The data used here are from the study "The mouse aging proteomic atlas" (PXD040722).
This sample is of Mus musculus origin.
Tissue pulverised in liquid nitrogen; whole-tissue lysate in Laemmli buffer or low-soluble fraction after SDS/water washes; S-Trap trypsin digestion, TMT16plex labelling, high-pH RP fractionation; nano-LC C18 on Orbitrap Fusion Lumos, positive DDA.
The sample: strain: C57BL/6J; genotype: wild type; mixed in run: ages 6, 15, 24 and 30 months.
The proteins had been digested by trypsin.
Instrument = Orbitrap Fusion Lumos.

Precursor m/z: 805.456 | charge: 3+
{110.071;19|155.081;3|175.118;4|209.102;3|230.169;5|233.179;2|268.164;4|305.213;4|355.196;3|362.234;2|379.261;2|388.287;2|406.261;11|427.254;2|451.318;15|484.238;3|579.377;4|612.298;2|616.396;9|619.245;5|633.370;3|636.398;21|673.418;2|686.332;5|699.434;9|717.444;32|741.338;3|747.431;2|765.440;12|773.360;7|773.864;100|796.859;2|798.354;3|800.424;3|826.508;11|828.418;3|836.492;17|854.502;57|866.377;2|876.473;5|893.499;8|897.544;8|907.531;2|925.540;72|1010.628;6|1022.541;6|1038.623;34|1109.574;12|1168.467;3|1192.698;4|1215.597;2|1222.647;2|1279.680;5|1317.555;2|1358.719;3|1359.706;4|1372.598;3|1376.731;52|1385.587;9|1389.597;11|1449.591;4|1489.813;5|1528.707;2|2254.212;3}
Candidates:
1) [+304.2071]-TPLTHALPGLSEQEGQK[+304.2071] (0.99)
Monoisotopic mass: 2413.3462 Da
Bonds covered: 15 of 16
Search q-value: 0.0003
Source protein: Glypican-1 (Gpc1, Q9QZF2)
Location: 511-527
Species: Mus musculus
Precursor neutral mass: 2413.346 Da
Marked peaks: [(110.07, "immonium H"), (155.08, "int PG"), (209.10, "int HA"), (268.16, "int LPG"), (305.21, "intact tag"), (355.20, "int PGLS"), (406.26, "b1"), (451.32, "y1"), (484.24, "int PGLSE"), (579.38, "y2"), (612.30, "int PGLSEQ"), (616.40, "b3"), (633.37, "int PLTHAL"), (636.40, "y3"), (699.43, "b4-H2O"), (717.44, "b4"), (747.43, "y4-H2O"), (765.44, "y4"), (826.51, "a5"), (836.49, "b5-H2O"), (854.50, "b5"), (876.47, "y5-NH3"), (893.50, "y5"), (897.54, "a6"), (907.53, "b6-H2O"), (925.54, "b6"), (1010.63, "a7"), (1022.54, "y6"), (1038.62, "b7"), (1109.57, "y7"), (1192.70, "b9"), (1222.65, "y8"), (1279.68, "y9"), (1358.72, "y10-H2O"), (1359.71, "y10-NH3"), (1376.73, "y10"), (1489.81, "y11")]